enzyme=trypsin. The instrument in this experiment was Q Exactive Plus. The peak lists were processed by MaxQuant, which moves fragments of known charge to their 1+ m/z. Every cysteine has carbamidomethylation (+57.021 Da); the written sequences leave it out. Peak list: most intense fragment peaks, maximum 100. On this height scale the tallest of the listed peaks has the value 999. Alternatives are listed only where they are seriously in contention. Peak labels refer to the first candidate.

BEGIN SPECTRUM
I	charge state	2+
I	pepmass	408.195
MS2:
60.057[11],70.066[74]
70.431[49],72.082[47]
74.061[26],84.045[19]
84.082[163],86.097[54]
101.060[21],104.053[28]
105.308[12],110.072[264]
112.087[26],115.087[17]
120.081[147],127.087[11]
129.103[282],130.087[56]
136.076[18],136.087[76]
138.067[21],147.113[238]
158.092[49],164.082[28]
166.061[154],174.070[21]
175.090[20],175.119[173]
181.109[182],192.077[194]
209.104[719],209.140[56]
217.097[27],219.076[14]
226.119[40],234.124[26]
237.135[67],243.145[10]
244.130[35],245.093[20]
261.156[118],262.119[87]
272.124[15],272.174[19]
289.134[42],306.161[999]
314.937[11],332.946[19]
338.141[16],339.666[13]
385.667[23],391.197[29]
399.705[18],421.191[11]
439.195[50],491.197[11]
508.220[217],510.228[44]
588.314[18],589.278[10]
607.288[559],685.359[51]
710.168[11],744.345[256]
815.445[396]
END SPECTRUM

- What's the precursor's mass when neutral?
  Applying (m/z − 1.00728) × 2 yields 814.375 Da.

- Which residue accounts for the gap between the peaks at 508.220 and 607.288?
  Taking the difference yields 99.068, in agreement with valine (V), residue mass 99.068.

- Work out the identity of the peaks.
  72.08 → immonium V
104.05 → immonium M
110.07 → immonium H
112.09 → immonium R-NH3
158.09 → y(1)-NH3
175.12 → y(1)
181.11 → a(2)
209.10 → b(2)
209.14 → int HV-CO
237.14 → int HV
289.13 → y(2)-NH3
306.16 → y(2)
421.19 → y(3)
439.20 → int HVSD
491.20 → y(4)-NH3
508.22 → y(4)
510.23 → b(5)
589.28 → y(5)-H2O
607.29 → y(5)
744.35 → y(6)

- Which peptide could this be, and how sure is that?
  AHVSDMR [secure, 99%]

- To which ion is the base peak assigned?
  m/z 306.161 is identified as y(2), representing the last 2 residues (MR), charge 1+.

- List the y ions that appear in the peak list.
  y1, y2, y3, y4, y5 and y6.

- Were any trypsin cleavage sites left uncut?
  The peptide contains none.